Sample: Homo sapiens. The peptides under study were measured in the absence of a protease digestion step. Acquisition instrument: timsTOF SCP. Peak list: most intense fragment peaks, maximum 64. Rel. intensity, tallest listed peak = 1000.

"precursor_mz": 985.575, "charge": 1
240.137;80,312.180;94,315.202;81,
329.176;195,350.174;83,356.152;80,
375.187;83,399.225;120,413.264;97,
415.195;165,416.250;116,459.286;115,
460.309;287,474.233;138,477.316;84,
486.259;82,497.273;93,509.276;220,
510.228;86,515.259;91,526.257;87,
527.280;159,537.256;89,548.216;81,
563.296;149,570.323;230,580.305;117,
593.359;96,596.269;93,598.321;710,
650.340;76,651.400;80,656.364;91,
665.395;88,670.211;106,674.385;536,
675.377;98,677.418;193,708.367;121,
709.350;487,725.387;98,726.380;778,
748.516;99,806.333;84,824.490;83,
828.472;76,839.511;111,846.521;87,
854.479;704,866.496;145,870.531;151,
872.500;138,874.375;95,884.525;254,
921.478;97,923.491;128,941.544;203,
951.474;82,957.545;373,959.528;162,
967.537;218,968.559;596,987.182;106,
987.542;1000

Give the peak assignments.
y4	459.286
y6	674.385
y8	884.525
b4	399.225
b5	527.280
b6	598.321
b7	726.380
b8	854.479
y5-17	570.323
y6-18	656.364
y8-18	866.496
b5-18	509.276
b6-18	580.305
b7-18	708.367
b7-17	709.350
parent-17	968.559
int. SQAQ	415.195
int. PISQA	497.273
y6 13C	675.377

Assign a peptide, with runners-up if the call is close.
- TPISQAQKL	0.99

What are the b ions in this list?
b4, b5, b6, b7 and b8.

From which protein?
E1A-binding protein p400 (EP400, Q96L91), residues 3024 to 3032.